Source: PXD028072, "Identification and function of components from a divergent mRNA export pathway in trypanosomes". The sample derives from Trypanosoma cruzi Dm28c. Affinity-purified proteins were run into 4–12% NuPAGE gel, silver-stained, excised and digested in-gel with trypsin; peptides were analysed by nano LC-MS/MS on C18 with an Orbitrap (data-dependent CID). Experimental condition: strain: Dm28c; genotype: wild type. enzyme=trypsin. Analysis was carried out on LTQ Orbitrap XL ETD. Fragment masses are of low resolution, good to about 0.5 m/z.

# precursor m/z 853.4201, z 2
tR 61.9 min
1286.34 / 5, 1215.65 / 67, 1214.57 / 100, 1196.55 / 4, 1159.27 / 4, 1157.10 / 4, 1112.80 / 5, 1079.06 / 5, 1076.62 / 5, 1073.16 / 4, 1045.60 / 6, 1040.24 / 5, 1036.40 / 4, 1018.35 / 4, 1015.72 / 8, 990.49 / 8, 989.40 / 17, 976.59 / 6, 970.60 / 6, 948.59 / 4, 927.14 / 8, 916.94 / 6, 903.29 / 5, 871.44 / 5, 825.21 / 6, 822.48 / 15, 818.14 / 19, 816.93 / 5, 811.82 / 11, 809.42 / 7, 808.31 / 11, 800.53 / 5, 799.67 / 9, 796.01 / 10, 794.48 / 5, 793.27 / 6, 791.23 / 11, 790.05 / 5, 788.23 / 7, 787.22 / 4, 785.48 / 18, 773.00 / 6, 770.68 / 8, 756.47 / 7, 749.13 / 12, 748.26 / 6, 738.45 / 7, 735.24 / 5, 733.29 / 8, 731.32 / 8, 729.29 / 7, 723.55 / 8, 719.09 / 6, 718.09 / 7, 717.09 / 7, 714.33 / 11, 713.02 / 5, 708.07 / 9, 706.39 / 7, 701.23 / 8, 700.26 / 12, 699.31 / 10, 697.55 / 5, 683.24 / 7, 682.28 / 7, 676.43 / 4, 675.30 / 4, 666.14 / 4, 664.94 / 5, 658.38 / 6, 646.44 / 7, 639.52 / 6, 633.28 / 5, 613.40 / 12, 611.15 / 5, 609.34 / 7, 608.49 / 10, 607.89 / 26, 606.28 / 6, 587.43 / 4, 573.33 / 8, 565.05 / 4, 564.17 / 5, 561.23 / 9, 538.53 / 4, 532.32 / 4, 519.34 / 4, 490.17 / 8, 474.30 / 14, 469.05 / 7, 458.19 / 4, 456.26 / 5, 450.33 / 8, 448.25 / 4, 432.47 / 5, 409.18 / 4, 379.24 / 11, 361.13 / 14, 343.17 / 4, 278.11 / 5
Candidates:
1. YNTLPQGFATGFFSR: confident
PTMs: none
Mass error: -0.2 ppm
Share of listed intensity explained: 40%
Cleavages seen: 8 of 14
Protein match: p27 protein (TCDM_11018, V5AL49)
Species: Trypanosoma cruzi
Neutral mass: 1704.826 Da
Order not fixed by the main ion series: Y1-N2, P5-Q6, G7-F8, G11-F12, F13-R15
Peak assignments: 409.18 y3; 613.40 y5; 714.33 y6; 785.48 y7; 989.40 y9; 1214.57 y11; 607.89 y11++; 278.11 b2; 379.24 b3; 1196.55 y11-H2O; 361.13 b3-H2O; 474.30 b4-H2O; 699.31 b6-H2O; 700.26 b6-NH3; 756.47 b7-H2O; 1076.62 b10-NH3; 561.23 a5; 990.49 y9 M+1; 1215.65 y11 M+1